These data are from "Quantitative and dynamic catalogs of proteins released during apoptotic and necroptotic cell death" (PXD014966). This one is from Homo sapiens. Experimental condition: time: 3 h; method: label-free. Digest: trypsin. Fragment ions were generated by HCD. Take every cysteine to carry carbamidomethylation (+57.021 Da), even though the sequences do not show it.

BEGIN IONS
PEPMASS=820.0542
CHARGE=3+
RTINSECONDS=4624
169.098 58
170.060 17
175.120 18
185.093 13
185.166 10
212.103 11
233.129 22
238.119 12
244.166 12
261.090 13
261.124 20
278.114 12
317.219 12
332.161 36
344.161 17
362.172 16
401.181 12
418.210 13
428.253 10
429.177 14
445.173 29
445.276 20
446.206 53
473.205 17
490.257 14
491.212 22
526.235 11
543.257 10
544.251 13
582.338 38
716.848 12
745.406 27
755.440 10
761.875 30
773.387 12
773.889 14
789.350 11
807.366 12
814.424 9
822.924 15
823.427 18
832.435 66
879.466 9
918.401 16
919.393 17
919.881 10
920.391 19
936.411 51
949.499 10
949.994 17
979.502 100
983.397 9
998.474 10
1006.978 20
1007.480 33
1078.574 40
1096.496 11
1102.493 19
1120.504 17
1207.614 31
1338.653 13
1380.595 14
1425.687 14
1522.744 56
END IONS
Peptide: PAYNPYTEPSMEVFSYHQGLK (confidence 99%)
Chemical formula: C113H160N26O34S
Error: +3.9 ppm
Share of listed intensity explained: 80%
Backbone bonds with an ion: 16 of 20
Source protein: Phenylalanine--tRNA ligase alpha subunit (FARSA, Q9Y285)
Position in protein: 407-427
Protein's organism: Homo sapiens
Observed mass: 2457.141 Da
Ions assigned:
169.098  b2
185.093  internal PS
212.103  internal NP
233.129  internal PY-CO
261.090  internal ME
261.124  internal PY
278.114  internal YN
317.219  y3
332.161  b3
344.161  internal PYT-H2O
362.172  internal PYT
418.210  a4
428.253  y4-NH3
429.177  b4-NH3
445.173  internal EPSM
445.276  y4
446.206  b4
490.257  y8^2
491.212  internal PYTE
526.235  b5-NH3
543.257  b5
582.338  y5
745.406  y6
761.875  y13^2
807.366  b7
814.424  y7-H2O
832.435  y7
918.401  b8-H2O
919.393  b8-NH3
920.391  b8-NH3+i
936.411  b8
979.502  y8
998.474  y17-NH3^2
1006.978  y17^2
1007.480  y17^2+i
1078.574  y9
1102.493  b10-H2O
1120.504  b10
1207.614  y10
1338.653  y11
1380.595  b12
1425.687  y12
1522.744  y13